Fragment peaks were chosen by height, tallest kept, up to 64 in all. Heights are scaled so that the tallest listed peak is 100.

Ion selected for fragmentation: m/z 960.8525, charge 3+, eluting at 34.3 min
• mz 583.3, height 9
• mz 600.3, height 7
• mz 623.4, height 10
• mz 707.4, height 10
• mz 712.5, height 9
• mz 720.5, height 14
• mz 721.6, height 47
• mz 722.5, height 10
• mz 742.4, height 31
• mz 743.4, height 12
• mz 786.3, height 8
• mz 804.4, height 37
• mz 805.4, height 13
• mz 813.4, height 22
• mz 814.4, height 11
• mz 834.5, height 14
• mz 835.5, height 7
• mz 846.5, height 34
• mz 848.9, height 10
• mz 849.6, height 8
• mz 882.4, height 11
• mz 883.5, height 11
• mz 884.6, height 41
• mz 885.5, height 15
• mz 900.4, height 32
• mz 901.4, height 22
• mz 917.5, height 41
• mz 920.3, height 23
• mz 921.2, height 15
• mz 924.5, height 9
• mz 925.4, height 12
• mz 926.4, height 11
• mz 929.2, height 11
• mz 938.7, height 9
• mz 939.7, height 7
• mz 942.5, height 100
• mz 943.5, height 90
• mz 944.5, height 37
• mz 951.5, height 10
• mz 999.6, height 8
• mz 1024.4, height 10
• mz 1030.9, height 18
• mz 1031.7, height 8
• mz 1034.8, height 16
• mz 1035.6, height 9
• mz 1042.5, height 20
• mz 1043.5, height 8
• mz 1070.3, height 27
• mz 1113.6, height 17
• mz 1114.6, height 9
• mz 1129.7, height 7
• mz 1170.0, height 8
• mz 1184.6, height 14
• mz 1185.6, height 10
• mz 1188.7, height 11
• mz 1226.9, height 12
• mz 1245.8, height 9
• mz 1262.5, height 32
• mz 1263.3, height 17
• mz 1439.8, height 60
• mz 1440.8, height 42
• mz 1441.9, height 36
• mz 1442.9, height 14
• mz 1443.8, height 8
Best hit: RPAGNKPLPVSAGPVPSAAASAAAGAANAPNK (99%)
Mods: none | Molecular formula: C124H206N40O39 | Monoisotopic mass: 2879.5366 Da | Matched intensity: 44% | Bond coverage: 13 of 31 | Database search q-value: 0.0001 | Source protein: RRM domain-containing protein (CHLRE_13g566700v5, A0A2K3CZB9) | Measured neutral mass: 2879.536 Da | Residues the ladder does not order: R1-L8, P9-S11, P14-V15, P16-A18, S21-A23, G25-A27, P30-K32
Peak labels:
* 1439.8 = y17
* 721.6 = b7 or b15^2+
* 1440.8 = y17 isotope
* 884.6 = y10 or b19^2+
* 1262.5 = b29^2+
* 742.4 = y8
* 1070.3 = b24^2+
* 920.3 = b20^2+
* 813.4 = y9
* 1042.5 = y12
* 1113.6 = y13
* 1034.8 = b23^2+
* 1184.6 = y14
* 720.5 = y17^2+
* 834.5 = b8
* 743.4 = y8 isotope
* 1226.9 = b28^2+
* 882.4 = y21^2+
* 814.4 = y9 isotope
* 1188.7 = b12
* 623.4 = b13^2+
* 1185.6 = y14 isotope
* 848.9 = b18^2+
* 1024.4 = y24^2+
* 1114.6 = y13 isotope
* 1245.8 = b13
* 1170.0 = b27^2+
* 1043.5 = y12 isotope
* 835.5 = b8 isotope

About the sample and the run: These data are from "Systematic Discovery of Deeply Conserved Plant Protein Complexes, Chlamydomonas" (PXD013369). The sample originates from Chlamydomonas reinhardtii. Sample conditions: run type: fraction series; material: whole cells; fraction: 50. Proteolysis was carried out with trypsin. Fragmentation type: CID. Low-resolution MS/MS; allow 0.5 m/z on fragment masses.